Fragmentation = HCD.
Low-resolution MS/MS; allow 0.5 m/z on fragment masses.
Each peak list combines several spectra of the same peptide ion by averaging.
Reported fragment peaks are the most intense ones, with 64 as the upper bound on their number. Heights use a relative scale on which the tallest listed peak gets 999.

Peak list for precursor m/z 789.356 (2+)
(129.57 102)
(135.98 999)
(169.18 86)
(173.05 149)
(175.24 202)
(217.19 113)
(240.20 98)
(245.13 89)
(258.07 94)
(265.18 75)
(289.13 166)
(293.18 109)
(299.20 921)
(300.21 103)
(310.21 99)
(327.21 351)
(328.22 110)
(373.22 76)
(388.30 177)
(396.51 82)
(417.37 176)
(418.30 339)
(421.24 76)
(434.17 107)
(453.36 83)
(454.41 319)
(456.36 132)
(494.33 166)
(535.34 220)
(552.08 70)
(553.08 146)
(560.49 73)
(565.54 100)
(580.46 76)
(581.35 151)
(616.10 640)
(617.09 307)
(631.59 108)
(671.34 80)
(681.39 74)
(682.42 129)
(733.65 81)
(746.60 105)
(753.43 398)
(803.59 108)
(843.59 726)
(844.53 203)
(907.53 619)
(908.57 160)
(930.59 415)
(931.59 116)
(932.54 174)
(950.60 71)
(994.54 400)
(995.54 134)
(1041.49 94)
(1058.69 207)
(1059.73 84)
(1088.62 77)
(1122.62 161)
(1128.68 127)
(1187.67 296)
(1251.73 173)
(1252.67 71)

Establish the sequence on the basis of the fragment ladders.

The precursor's neutral mass is 1576.697 Da, given m/z 789.356 and charge 2+.

y-ion series, C-terminus onward, starting at 19.018 (water plus a proton):
y1 175.24: +156.22 = R
y2 289.13: +113.89 = N
y3 388.30: +99.17 = V
y4 535.34: +147.04 = F
y5 682.42: +147.08 = perhaps F, or M(+15.99)
y7 907.53: +225.11 = tentatively K/Q + P, order unknown
y8 994.54: +87.01 = S
y9 1122.62: +128.08 = K/Q
y10 1251.73: +129.11 = E
Delta mass, final y ion to intact peptide (MH+): 325.97 = perhaps Y + Y

The b-ion series, read from the N-terminus, with a start of 1.007 (one proton):
b2 327.21: +326.20 = perhaps Y + Y
b3 456.36: +129.15 = E
b5 671.34: +214.98 = tentatively K/Q + S, or N + T, order unknown

Together the steps give (326.20 Da)E(K/Q)S(225.11 Da)(147.08 Da)FVNR, with each open stretch written as its mass.

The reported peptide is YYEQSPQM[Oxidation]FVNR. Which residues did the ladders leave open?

YY weighs 326.127, for the gap of 326.20.
PQ weighs 225.111, for the gap of 225.11.
M[Oxidation] weighs 147.035, for the gap of 147.08.
Total: 1576.698 Da calculated, 1576.697 Da from the precursor.

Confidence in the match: 99%
Explained peaks:
- y1, 175.24
- y2, 289.13
- y3, 388.30
- y4, 535.34
- y5, 682.42
- y7, 907.53
- y7 2+, 454.41
- y8, 994.54
- y9, 1122.62
- y10, 1251.73
- b2, 327.21
- b3, 456.36
- b5, 671.34
- b2-NH3, 310.21
- a2, 299.20
- y7 M+1, 908.57
- y8 M+1, 995.54
- y10 M+1, 1252.67